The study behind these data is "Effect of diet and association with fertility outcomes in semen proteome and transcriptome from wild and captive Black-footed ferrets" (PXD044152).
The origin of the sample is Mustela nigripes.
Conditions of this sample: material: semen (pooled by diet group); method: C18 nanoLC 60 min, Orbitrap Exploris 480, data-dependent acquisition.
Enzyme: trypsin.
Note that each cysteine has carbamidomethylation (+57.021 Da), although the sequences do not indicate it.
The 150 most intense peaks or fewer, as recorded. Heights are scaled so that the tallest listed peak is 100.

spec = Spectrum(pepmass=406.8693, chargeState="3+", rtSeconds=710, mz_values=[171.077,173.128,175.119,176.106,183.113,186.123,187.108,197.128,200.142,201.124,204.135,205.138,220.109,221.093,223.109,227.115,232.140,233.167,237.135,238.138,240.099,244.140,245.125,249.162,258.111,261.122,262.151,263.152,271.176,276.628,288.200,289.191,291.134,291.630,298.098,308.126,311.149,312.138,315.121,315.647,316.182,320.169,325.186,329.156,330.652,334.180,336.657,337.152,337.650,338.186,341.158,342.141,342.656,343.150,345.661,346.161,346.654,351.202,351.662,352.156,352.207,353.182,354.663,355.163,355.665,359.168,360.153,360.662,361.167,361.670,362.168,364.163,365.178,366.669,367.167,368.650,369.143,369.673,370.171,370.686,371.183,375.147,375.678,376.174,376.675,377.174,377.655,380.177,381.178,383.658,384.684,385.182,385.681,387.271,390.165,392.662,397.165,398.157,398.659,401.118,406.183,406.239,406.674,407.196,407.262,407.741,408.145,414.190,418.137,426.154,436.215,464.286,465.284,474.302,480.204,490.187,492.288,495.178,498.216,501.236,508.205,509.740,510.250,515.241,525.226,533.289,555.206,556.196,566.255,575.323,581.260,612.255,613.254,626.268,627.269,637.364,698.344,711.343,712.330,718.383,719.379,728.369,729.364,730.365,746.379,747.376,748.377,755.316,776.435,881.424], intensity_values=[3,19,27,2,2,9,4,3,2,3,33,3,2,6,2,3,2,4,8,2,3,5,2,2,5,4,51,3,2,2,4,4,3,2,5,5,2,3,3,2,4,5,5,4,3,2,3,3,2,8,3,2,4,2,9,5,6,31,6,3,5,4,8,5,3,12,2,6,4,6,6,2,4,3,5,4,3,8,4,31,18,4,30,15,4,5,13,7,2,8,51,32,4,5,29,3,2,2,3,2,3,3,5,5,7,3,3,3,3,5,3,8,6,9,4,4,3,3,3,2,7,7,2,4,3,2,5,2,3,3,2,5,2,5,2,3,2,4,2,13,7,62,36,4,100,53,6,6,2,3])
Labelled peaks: 204.135 (y(2)) | 351.202 (y(3)) | 173.128 (a(2)) | 186.123 (y(2)-H2O) | 338.186 (b(3)) | 464.286 (y(4)) | 509.740 (y(8)(2+)) | 755.316 (b(6)) | 352.207 (y(3) iso1) | 320.169 (b(3)-H2O) | 626.268 (b(5)) | 480.204 (b(4)-H2O) | 187.108 (y(2)-NH3) | 881.424 (y(7)) | 498.216 (b(4)) | 201.124 (b(2)) | 575.323 (y(5)-H2O) | 205.138 (y(2) iso1) | 334.180 (y(3)-NH3) | 627.269 (b(5) iso1) | 501.236 (y(8)-NH3(2+)) | 176.106 (y(3)(2+)) | 183.113 (b(2)-H2O)
Top hit: TVHCQEIFGK
Conf.: very high, 99%
Mods: only the fixed ones | Precursor error: -0.2 ppm | Matched intensity: 15% | Cleavages seen: 7 of 9 | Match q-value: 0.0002 | Measured neutral mass: 1217.586 Da | Residues the ladder does not order: T1-V2, G9-K10